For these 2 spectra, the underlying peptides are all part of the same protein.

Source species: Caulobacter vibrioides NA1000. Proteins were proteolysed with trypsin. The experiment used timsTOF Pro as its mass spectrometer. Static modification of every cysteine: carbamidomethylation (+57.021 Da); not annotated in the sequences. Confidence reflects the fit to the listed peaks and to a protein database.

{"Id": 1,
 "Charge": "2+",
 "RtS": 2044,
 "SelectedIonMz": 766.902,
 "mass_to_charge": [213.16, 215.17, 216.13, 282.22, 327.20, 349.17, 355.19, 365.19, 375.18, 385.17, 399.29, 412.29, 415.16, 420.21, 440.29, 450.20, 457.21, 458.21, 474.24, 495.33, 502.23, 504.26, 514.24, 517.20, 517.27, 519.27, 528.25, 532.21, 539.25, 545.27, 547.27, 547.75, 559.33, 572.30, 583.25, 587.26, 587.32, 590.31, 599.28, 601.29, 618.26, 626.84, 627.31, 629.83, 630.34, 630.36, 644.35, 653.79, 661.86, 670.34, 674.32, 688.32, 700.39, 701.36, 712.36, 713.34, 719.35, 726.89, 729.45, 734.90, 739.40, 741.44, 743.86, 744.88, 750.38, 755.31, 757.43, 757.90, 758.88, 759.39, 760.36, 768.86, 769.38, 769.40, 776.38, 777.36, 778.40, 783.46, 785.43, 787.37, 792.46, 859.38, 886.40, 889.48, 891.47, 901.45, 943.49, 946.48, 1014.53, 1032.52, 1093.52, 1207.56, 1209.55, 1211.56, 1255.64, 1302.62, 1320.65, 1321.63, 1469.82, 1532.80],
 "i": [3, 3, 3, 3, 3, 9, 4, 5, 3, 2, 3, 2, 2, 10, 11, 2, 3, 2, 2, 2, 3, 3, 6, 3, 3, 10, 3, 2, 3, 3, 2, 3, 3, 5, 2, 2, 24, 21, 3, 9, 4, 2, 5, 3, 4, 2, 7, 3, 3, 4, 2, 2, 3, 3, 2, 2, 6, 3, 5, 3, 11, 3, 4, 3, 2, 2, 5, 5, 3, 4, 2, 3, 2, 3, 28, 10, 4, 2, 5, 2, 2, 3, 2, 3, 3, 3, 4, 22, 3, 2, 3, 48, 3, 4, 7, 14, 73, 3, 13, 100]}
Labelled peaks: 349.17 y3 +DSK; 420.21 y4 +A; 519.27 y5 +V; 590.31 y6 +A; 719.35 y7 +E; 776.38 y8 +G; 889.48 y9 +I; 946.48 y10 +G; 1093.52 y11 +M[+15.9949]; 547.27 y11++; 1207.56 y12 +N; 1320.65 y13 +L; 213.16 b2 +IV; 440.29 b4 +LN; 587.32 b5 +M[+15.9949]; 644.35 b6 +G; 757.43 b7 +I; 943.49 b9 +GE; 1014.53 b10 +A; 572.30 y6-H2O; 1302.62 y13-H2O; 701.36 y14-H2O++; 627.31 b6-NH3; 412.29 a4; 559.33 a5; 734.90 precursor-CH4SO++; 757.90 precursor-H2O++; 1532.80 precursor; 327.20 internal-VLN; 474.24 internal-VLNM[+15.9949]
Best match: IVLNM[+15.9949]GIGEAVADSK
Confidence: 0.99

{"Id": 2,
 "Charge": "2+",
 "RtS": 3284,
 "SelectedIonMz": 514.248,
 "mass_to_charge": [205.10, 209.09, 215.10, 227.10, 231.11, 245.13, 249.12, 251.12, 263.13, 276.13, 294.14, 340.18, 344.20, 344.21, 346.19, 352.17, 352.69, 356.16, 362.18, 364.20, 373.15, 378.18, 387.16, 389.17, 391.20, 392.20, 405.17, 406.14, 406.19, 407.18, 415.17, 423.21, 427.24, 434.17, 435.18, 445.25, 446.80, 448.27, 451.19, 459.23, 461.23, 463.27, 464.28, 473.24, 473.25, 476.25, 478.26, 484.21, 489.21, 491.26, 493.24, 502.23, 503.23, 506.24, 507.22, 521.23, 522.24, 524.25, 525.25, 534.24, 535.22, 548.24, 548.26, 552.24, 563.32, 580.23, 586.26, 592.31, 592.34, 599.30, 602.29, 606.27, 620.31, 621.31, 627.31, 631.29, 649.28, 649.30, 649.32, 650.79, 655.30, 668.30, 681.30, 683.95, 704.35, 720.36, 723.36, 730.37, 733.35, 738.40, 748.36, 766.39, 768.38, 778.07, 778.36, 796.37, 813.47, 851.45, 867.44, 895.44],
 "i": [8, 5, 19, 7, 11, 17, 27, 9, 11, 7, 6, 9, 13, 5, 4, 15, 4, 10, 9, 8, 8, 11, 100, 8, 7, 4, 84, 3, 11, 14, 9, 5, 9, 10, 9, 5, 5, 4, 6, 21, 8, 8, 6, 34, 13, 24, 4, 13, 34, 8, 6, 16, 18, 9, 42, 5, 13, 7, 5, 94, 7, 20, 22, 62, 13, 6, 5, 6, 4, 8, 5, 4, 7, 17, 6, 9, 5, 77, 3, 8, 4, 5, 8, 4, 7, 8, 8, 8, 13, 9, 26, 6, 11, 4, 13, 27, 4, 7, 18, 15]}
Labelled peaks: 476.25 y4; 405.17 b3 +EFQ; 552.24 b4 +F; 649.30 b5 +P; 796.37 b6 +F; 895.44 b7 +V; 215.10 y2-NH3; 362.18 y3-NH3; 459.23 y4-NH3; 387.16 b3-H2O; 534.24 b4-H2O; 535.22 b4-NH3; 631.29 b5-H2O; 778.36 b6-H2O; 249.12 a2; 867.44 a7; 245.13 internal-FP; 276.13 internal-FQ; 344.20 internal-PFV; 392.20 internal-FPF
Best match: EFQFPFVN
Confidence: 0.98

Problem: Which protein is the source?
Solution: Large ribosomal subunit protein uL5 (rplE, B8H4E6).

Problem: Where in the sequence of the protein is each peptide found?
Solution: IVLNMGIGEAVADSK (40-54), EFQFPFVN (178-185).

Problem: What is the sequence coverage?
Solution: Coverage = 23/185 residues = 12%.